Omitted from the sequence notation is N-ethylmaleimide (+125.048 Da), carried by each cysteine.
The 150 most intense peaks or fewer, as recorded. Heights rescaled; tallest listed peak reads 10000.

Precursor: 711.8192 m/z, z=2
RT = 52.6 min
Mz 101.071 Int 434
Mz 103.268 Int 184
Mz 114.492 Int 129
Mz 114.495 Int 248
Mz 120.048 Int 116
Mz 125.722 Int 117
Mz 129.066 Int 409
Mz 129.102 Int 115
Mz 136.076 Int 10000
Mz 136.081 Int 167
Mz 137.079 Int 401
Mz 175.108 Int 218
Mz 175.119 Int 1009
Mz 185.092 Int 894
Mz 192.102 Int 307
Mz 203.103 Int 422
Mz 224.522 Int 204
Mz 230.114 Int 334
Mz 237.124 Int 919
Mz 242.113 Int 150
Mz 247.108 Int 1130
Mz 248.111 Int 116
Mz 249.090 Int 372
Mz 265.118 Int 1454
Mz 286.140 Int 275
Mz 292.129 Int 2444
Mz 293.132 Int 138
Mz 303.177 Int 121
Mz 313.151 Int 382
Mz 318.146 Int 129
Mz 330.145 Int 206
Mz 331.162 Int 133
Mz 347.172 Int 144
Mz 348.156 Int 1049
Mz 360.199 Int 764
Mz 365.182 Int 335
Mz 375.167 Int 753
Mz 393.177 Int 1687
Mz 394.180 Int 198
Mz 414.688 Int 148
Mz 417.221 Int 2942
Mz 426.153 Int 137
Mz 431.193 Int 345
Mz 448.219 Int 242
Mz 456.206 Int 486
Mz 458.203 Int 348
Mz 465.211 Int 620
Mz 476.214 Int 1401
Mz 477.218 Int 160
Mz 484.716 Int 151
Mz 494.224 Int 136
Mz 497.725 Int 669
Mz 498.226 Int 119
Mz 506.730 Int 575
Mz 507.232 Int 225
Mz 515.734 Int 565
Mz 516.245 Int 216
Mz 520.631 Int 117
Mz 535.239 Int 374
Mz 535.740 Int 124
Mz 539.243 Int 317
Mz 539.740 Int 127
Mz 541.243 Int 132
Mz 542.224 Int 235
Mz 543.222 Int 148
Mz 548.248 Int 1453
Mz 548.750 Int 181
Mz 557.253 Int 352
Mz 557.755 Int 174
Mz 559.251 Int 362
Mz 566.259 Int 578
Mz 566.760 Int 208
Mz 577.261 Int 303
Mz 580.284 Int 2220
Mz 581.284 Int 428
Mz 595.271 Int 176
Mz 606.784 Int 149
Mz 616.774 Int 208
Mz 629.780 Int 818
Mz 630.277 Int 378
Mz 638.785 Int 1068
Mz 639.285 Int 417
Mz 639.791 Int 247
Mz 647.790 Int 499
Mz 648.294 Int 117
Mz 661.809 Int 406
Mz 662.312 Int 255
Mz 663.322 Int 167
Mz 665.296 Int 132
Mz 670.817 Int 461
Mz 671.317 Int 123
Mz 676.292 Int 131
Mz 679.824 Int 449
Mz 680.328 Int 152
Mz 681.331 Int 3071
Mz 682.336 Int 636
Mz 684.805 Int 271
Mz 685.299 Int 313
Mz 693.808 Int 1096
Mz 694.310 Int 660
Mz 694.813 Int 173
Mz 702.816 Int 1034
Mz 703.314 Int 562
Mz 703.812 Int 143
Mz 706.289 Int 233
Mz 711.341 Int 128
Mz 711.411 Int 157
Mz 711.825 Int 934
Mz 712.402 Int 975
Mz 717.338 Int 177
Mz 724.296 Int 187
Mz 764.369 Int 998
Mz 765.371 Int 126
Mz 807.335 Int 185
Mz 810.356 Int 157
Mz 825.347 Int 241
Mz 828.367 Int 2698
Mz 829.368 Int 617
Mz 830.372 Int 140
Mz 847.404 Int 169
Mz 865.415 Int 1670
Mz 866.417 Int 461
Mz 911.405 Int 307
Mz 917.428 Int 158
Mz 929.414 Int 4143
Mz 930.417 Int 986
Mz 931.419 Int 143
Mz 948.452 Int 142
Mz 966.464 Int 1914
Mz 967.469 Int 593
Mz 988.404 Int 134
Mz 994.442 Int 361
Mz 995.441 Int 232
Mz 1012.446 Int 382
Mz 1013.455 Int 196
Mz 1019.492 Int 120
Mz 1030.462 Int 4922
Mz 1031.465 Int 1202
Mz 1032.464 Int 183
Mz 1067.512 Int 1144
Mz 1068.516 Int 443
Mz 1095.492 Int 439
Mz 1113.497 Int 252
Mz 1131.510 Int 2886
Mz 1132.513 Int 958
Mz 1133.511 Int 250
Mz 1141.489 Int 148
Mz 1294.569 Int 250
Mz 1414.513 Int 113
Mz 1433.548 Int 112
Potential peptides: {"GAYTTTM(ox)TYGGQR": 0.99}
Mods: oxidation on M7; Formula: C59H91N17O22S; Error: -0.5 ppm; Backbone bonds with an ion: 11 of 12; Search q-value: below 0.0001; From protein: Filamin-A (cher, Q9VEN1); Location: 809-821; Organism: Drosophila melanogaster; Precursor neutral mass: 1421.624 Da; Stretches of unproven order: G1-A2
Ion assignments:
101.07 → a2
129.07 → b2
136.08 → imm. Y
137.08 → imm. Y isotope
175.11 → int. TT-CO
175.12 → y1
185.09 → int. TT-H2O
203.10 → int. TT
237.12 → int. YT-CO
247.11 → int. YT-H2O
248.11 → int. YT-H2O isotope
249.09 → int. TM(ox)
265.12 → int. YT
292.13 → b3
293.13 → b3 isotope
303.18 → y2
360.20 → y3
365.18 → a4
375.17 → b4-H2O
393.18 → b4
394.18 → b4 isotope
414.69 → y7^2+
417.22 → y4
456.21 → y8-H2O^2+
465.21 → y8^2+
476.21 → b5-H2O
477.22 → b5-H2O isotope
494.22 → b5
506.73 → y9-H2O^2+
507.23 → y9-H2O^2+ isotope
515.73 → y9^2+
557.25 → y10-H2O^2+
557.76 → y10-H2O^2+ isotope
566.26 → y10^2+
566.76 → y10^2+ isotope
577.26 → b6-H2O
580.28 → y5
581.28 → y5 isotope
595.27 → b6
638.79 → y11-H2O^2+
639.29 → y11-H2O^2+ isotope
639.79 → y11-H2O^2+ 2nd isotope
647.79 → y11^2+
648.29 → y11^2+ isotope
679.82 → precursor-CH4SO^2+
680.33 → precursor-CH4SO^2+ isotope
681.33 → y6
682.34 → y6 isotope
702.82 → precursor-H2O^2+
703.31 → precursor-H2O^2+ isotope
703.81 → precursor-H2O^2+ 2nd isotope
724.30 → b7-H2O
764.37 → y7-CH4SO
765.37 → y7-CH4SO isotope
810.36 → y7-H2O
825.35 → b8-H2O
828.37 → y7
829.37 → y7 isotope
830.37 → y7 2nd isotope
865.42 → y8-CH4SO
866.42 → y8-CH4SO isotope
911.41 → y8-H2O
929.41 → y8
930.42 → y8 isotope
931.42 → y8 2nd isotope
966.46 → y9-CH4SO
967.47 → y9-CH4SO isotope
988.40 → b9-H2O
1012.45 → y9-H2O
1013.46 → y9-H2O isotope
1030.46 → y9
1031.47 → y9 isotope
1032.46 → y9 2nd isotope
1067.51 → y10-CH4SO
1068.52 → y10-CH4SO isotope
1113.50 → y10-H2O
1131.51 → y10
1132.51 → y10 isotope
1133.51 → y10 2nd isotope
1294.57 → y11

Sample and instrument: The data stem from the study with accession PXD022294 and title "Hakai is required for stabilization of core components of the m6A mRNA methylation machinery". Taxon: Drosophila melanogaster. Sample details: strain: S2R+; material: cells; genotype: control knockdown (lacZ dsRNA). The peptides result from digestion with trypsin. Which instrument and fragmentation? Q Exactive Plus and HCD.